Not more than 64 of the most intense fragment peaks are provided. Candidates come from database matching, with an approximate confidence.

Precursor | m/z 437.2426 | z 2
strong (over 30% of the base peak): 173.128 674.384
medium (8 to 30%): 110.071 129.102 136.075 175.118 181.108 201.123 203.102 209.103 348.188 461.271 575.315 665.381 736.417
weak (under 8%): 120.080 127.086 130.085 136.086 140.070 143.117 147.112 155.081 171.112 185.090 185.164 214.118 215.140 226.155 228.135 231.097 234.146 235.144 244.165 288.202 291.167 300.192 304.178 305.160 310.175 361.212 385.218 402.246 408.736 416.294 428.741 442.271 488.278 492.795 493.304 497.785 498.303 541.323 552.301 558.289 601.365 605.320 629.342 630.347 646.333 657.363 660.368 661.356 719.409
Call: HALMVFR
Reliability: 0.98
PTMs: none | Mass error: +1.8 ppm | Matched intensity: 19% | From protein: Sphingomyelin phosphodiesterase 4 (SMPD4, Q9NXE4) | Location: 501-507 | Taxon: Homo sapiens | Precursor neutral mass: 872.471 Da
Matched peaks:
mz,ion
175.118,y1
665.381,y5
736.417,y6
209.103,b2
552.301,b5
305.160,y2-NH3
304.178,b3-H2O
181.108,a2
110.071,imm. H
120.080,imm. F

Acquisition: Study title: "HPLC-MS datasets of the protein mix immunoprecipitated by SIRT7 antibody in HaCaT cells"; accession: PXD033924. Organism of origin: Homo sapiens. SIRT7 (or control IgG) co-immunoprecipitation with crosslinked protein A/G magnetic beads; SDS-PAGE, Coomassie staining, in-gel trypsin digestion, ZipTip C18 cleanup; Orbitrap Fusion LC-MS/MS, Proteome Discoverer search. Recorded for this sample: strain: HaCaT; material: keratinocyte cell lysate; medium: DMEM with 10% fetal bovine serum. Protein digestion was performed with trypsin. The mass spectrometer used was Orbitrap Fusion, with HCD as the fragmentation method.